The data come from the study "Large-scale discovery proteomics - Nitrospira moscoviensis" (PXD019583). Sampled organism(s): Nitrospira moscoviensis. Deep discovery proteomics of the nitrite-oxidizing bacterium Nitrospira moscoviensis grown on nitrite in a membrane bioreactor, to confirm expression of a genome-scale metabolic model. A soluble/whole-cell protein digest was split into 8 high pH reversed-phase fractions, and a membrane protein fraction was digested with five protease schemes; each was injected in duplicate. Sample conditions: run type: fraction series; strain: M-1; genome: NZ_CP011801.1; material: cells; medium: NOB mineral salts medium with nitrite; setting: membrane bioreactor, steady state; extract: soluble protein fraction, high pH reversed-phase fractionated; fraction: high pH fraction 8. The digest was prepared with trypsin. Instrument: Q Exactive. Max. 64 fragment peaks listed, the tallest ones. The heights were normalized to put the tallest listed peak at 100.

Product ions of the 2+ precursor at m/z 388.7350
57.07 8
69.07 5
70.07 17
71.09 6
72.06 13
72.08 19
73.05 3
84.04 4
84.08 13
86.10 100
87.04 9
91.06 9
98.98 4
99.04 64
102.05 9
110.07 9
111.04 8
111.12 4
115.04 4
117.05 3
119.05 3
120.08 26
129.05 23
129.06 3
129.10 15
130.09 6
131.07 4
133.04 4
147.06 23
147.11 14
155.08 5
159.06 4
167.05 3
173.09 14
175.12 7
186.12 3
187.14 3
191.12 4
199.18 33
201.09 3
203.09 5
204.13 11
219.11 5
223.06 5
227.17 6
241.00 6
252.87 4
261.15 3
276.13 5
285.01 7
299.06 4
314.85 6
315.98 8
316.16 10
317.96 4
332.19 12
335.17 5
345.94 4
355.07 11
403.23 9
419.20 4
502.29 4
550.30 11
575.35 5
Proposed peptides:
* LIFAGAGK | tentative
* LIFAAGGK | tentative
Different peptides fit this precursor.
Precursor neutral mass: 775.455 Da
Fragment ions (top candidate): 86.10: imm L/I, 199.18: a2+, 120.08: imm F, 129.10: y1-H2O+, 147.11: y1+, 84.08: imm K-NH3, 332.19: y4+, 204.13: y2+, 550.30: y6+, 403.23: y5+, 227.17: b2+, 130.09: y1-NH3+, 276.13: FAG internal, 186.12: y2-H2O+